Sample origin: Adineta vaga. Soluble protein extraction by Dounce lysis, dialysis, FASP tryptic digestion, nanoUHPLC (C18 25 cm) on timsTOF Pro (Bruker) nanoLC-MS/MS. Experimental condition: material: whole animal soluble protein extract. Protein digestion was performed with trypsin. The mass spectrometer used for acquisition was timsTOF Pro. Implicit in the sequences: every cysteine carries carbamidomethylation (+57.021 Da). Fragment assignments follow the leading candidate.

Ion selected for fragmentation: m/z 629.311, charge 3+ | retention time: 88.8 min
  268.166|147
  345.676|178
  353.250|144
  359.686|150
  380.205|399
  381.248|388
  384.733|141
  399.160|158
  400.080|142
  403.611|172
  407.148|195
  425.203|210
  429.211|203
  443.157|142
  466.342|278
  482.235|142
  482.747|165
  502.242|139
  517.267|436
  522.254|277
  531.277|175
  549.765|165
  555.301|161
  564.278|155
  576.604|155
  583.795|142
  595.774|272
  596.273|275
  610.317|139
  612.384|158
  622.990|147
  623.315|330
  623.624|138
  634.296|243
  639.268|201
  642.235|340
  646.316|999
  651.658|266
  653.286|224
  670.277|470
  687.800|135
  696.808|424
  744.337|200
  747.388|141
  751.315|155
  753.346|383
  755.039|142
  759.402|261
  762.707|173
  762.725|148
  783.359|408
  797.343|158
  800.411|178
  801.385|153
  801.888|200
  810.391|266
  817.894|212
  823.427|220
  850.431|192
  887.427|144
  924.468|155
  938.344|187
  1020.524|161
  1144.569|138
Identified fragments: 268.17 b3, 380.21 y6(2+), 381.25 b4, 517.27 y4, 583.80 y9(2+), 623.32 precursor-18(3+), 646.32 y5, 653.29 y10(2+), 687.80 y11-18(2+), 696.81 y11(2+), 744.34 y12-18(2+), 753.35 y12(2+), 759.40 y6, 801.39 y13-17(2+), 801.89 y13-17(2+) isotope
Rank 1: GPILLSDFPYIEDVQR with an aluminium ion in place of three protons (+23.958 Da); the site is not settled
ID confidence: low, 45%
Other contenders: GPLLLSDFPYIEDVQR with an aluminium ion in place of three protons (+23.958 Da); the site is not settled, low, 45%
Observed mass: 1884.911 Da